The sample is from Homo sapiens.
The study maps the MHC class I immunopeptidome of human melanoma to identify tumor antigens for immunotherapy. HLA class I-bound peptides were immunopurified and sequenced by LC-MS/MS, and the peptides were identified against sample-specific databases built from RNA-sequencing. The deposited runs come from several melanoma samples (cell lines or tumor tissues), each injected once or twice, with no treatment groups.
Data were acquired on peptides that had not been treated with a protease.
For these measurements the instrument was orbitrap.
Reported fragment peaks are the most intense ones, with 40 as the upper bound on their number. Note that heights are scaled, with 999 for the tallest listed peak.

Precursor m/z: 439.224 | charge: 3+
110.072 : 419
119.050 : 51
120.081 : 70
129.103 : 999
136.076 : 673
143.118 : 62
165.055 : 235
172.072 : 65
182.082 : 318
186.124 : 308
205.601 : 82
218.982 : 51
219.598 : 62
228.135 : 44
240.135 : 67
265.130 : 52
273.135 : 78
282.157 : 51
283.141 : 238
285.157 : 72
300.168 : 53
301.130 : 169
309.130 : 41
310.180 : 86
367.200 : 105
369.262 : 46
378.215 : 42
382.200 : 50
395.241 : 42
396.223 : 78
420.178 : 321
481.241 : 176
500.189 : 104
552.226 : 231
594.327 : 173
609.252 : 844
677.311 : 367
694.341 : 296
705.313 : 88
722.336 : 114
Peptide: HYHNGILNGKY, probability 0.99
Formula: C60H86N18O16
Share of listed intensity explained: 64%
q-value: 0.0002
Source protein: 2-hydroxyacylsphingosine 1-beta-galactosyltransferase (UGT8, Q16880)
Location: 518-528
Order not shown by the fragments: H1-Y2
Annotated peaks:
110.072: immonium H
136.076: immonium Y
172.072: internal NG
182.082: y1
186.124: internal GK
219.598: b3²⁺
228.135: internal LN
273.135: a2
285.157: internal NGI
300.168: internal NGK
301.130: b2
309.130: internal HNG
310.180: y2
367.200: y3
420.178: b3-H2O
481.241: y4
552.226: b4
594.327: y5
609.252: b5
694.341: a6
705.313: b6-NH3
722.336: b6